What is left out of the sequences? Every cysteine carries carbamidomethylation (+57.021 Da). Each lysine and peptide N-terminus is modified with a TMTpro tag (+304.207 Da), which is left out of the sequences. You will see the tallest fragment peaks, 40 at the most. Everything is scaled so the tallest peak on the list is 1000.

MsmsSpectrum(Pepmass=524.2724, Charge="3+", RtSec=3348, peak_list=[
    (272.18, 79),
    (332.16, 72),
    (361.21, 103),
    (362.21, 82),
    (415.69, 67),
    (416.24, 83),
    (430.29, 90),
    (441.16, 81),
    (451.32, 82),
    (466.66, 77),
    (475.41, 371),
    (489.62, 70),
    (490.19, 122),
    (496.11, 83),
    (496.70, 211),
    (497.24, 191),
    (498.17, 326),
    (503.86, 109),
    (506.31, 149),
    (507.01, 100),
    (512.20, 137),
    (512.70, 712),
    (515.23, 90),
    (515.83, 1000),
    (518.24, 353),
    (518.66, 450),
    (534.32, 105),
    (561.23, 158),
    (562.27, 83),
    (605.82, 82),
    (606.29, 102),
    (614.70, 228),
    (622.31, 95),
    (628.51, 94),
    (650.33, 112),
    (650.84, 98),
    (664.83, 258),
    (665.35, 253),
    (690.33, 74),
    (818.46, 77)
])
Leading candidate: VAFTGTEAEGER (prob. 99%)
Modifications: only the fixed ones; Chemical formula: C61[13C]7H108N16[15N]2O24; Theoretical neutral mass: 1569.7959 Da; Matched intensity: 24%; Bonds covered: 5 of 11; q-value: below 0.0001; Organism: Streptomyces formicae; Neutral mass: 1569.795 Da; Residues the ladder does not order: V1-F3, T4-T6, G10-R12
Ion assignments:
| m/z | ion |
|---|---|
| 361.21 | y3 +GER |
| 490.19 | y4 +E |
| 561.23 | y5 +A |
| 690.33 | y6 +E |
| 475.41 | y9²⁺ +TGT |
| 622.31 | b3 +VAF |
| 441.16 | b6²⁺ +TGT |
| 606.29 | b9²⁺ +EAE |
| 415.69 | y8-H2O²⁺ |
| 496.70 | b7-H2O²⁺ |
| 518.24 | p-H2O³⁺ |

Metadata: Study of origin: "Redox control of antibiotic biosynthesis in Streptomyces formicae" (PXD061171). Origin (species): Streptomyces formicae. Experimental condition: material: whole-cell biomass; medium: SFM agar; time: 5 days growth. Peptides were generated by digestion with trypsin. Recorded with CID fragmentation (instrument: Orbitrap Eclipse). Low-resolution MS/MS; allow 0.5 m/z on fragment masses.